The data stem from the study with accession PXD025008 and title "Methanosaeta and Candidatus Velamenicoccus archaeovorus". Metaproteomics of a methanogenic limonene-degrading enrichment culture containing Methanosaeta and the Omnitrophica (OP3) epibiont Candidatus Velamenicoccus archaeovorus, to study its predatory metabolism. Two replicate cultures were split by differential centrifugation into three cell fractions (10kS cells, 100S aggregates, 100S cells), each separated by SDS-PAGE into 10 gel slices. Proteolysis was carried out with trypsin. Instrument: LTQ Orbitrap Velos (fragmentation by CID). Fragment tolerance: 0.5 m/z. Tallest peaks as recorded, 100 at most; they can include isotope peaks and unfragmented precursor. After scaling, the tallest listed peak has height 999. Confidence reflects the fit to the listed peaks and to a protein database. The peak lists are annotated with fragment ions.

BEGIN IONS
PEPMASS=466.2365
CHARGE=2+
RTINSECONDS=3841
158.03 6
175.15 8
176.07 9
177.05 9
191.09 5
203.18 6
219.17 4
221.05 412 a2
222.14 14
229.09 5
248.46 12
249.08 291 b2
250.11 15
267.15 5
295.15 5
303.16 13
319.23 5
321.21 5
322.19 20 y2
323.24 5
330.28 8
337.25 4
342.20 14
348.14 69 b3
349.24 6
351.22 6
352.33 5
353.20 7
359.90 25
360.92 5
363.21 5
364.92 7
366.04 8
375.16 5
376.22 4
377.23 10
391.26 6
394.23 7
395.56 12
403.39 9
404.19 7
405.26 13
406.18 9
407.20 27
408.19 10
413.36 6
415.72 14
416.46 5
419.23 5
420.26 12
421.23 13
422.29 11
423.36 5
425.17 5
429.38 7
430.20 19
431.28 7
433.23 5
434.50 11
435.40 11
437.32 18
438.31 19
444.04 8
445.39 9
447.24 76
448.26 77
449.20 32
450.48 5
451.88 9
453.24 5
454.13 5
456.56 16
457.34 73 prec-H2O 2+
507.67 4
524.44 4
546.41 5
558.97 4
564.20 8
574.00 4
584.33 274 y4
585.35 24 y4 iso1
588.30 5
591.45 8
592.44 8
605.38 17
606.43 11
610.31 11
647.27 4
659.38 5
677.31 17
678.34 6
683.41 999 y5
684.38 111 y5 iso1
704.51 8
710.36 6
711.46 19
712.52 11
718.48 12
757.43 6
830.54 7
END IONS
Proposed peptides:
1. TFVDFFR, almost certain
Theoretical neutral mass: 930.4600 Da | Precursor mass error: -1.6 ppm | Cleavages seen: 3 of 6 | Measured neutral mass: 930.458 Da